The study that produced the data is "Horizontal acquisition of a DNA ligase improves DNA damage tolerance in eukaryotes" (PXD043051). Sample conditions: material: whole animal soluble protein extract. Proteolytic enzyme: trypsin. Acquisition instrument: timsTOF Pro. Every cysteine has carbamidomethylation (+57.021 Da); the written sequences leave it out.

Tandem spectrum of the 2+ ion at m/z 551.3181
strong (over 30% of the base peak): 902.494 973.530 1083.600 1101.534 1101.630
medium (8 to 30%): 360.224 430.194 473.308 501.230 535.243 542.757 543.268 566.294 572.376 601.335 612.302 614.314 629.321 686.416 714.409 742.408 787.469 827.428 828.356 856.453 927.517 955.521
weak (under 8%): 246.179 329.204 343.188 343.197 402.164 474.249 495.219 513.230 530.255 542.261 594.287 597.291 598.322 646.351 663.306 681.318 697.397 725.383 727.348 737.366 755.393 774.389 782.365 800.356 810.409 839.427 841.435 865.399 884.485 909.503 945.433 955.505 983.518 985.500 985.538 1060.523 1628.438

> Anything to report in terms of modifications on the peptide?
No modification to report.

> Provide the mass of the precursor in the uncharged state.
1100.622 Da, i.e. (m/z − 1.00728) × 2.

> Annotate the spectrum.
y2+: 246.18
y3+: 360.22
y4+: 473.31
y5+: 572.38
y6+: 686.42
y7+: 787.47
y8+: 902.49
y9+: 973.53
b5+: 530.26
b6+: 629.32
b7+: 742.41
b8+: 856.45
b9+: 955.52
y3-NH3+: 343.20
y8-H2O+: 884.49
b5-NH3+: 513.23
b6-NH3+: 612.30
b7-NH3+: 725.38
b8-NH3+: 839.43
a7+: 714.41
precursor+: 1101.63
int(ADTN): 402.16
int(DTNV): 430.19

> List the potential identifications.
KADTNVLNVK, probability 99%
Looks chimeric with: RYTDYEVR, 2+, precursor 551.27. Ions: y4+ 566.29, y5+ 681.32, y6+ 782.37, b6+ 828.36, y7+ 945.43